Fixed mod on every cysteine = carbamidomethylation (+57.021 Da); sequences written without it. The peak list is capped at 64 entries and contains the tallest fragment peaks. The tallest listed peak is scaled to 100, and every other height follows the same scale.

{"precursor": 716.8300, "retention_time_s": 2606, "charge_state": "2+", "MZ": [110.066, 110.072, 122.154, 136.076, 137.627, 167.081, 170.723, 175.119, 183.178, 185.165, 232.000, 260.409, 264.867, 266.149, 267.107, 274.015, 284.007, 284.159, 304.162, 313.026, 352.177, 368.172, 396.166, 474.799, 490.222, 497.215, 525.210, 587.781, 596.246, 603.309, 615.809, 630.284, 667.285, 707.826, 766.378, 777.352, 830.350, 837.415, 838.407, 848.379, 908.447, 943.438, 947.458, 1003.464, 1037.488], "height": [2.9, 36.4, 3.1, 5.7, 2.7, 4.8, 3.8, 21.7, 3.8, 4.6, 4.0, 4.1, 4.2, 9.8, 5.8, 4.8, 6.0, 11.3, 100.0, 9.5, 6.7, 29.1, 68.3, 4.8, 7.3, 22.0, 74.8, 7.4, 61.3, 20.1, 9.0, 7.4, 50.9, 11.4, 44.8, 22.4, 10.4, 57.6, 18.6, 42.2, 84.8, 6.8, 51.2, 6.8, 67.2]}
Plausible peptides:
1. [Gln->pyro-Glu]-QFHEAAYLADER, secure, 99%
Formula: C64H89N17O21; Theoretical neutral mass: 1431.6419 Da; Precursor mass error: +2.5 ppm; Cleavages seen: 9 of 11; Protein: Anion exchange protein 2 (SLC4A2, P04920); Position in protein: 584-595; Precursor neutral mass: 1431.645 Da; Residues the ladder does not order: Q1-F2, A9-D10
Fragment annotation:
110.072	H immonium
136.076	Y immonium
175.119	y(1)+
267.107	int. HE
304.162	y(2)+
368.172	a(3)+
396.166	b(3)+
490.222	y(4)+
497.215	a(4)+
525.210	b(4)+
587.781	y(10)++
596.246	b(5)+
603.309	y(5)+
667.285	b(6)+
707.826	parent-H2O++
766.378	y(6)+
830.350	b(7)+
837.415	y(7)+
908.447	y(8)+
943.438	b(8)+
1037.488	y(9)+

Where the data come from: The sample material stems from Homo sapiens. Protease used: trypsin. Note that fragmentation was by HCD.